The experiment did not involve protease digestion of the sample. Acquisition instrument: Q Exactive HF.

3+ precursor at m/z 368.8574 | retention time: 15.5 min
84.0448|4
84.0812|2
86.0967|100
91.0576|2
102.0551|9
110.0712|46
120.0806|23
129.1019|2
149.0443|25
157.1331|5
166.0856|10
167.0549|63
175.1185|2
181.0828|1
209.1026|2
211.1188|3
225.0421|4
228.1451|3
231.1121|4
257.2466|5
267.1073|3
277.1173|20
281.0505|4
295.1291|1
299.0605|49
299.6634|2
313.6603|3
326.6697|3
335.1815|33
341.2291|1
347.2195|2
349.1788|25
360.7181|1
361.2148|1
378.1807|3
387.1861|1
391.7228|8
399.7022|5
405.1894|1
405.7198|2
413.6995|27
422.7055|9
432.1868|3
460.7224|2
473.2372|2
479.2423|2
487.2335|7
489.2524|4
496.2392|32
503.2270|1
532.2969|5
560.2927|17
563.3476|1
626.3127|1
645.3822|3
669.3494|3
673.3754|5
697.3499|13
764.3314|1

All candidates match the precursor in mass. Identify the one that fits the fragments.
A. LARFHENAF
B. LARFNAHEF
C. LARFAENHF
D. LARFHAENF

B, that is, LARFNAHEF. A count of matched b and y ions gives 5 for A, 10 for B, 5 for C and 5 for D.

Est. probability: 99%
Peak labels:
  166.0856 y_1
  295.1291 y_2
  432.1868 y_3
  503.2270 y_4
  764.3314 y_6
  460.7224 y_7++
  496.2392 y_8++
  341.2291 b_3
  673.3754 b_6
  405.7198 b_7++
  277.1173 y_2-H2O
  487.2335 y_8-H2O++
  157.1331 a_2
  645.3822 a_6
  209.1026 int(AH)
  228.1451 int(AR)
  267.1073 int(HE)
  489.2524 int(ARFN)
  84.0448 Imm-E-H2O
  86.0967 Imm-L/I
  102.0551 Imm-E
  110.0712 Imm-H
  120.0806 Imm-F